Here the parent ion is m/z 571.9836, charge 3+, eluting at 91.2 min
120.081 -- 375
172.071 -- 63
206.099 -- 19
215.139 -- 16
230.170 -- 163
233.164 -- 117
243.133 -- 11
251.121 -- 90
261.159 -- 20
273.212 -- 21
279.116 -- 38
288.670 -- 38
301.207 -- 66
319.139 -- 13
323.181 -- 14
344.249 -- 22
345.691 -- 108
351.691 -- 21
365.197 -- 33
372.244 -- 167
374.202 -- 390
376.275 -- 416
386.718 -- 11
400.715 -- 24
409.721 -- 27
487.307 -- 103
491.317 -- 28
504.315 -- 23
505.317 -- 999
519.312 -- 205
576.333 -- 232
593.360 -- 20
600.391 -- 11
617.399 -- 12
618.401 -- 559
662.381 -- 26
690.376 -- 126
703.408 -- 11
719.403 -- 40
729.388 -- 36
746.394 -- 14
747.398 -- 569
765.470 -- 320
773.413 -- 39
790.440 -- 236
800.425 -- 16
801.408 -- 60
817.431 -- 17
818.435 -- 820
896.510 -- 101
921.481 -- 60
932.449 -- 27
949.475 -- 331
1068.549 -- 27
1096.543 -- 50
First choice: (tmt)-AAFGNGAMFIEK(tmt), 99%
Modified residues: a TMT 6/10/11-plex tag on the N-terminus and a TMT 6/10/11-plex tag on K12; Chemical formula: C73[13C]8H126N16[15N]2O20S; Precursor mass error: -2.1 ppm; Bond coverage: 11 of 11; Protein: Pyruvate carboxylase (Pcb, Q0E9E2); Protein positions: 228-239; Order not fixed by the main ion series: none
Interpreted peaks: y2+ (505.317), b7+ (818.435), b6+ (747.398), y3+ (618.401), y1+ (376.275), imm(F) (120.081), b8+ (949.475), y4+ (765.470), a7+ (790.440), b4+ (576.333), b3+ (519.312), b2+ (372.244), intact tag (230.170), b5+ (690.376), int. FI-CO (233.164), y2-H2O+ (487.307), y5+ (896.510), int. MF-CO (251.121), b1+ (301.207), int. GN (172.071), b7-NH3+ (801.408), a8+ (921.481), b9+ (1096.543), a6+ (719.403), int. MF (279.116), b6-H2O+ (729.388), a3+ (491.317), b8-NH3+ (932.449), a9+ (1068.549), a5+ (662.381), a2+ (344.249), a1+ (273.212), int. FI (261.159), b7-H2O+ (800.425), int. IE-CO (215.139), int. FGN (319.139), int. IE (243.133), y3-H2O+ (600.391)

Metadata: Origin (species): Drosophila melanogaster. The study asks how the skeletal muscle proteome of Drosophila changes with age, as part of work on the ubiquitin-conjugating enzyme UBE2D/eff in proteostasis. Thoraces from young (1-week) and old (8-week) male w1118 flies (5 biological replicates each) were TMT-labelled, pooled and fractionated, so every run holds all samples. Sample details: run type: fraction series; strain: w1118; material: thorax (skeletal muscle), male; mixed conditions: age 1 week and 8 weeks; fraction: 4. The peptides come from proteins digested with trypsin. Peptides were fragmented with HCD and the spectra were recorded on Orbitrap Fusion.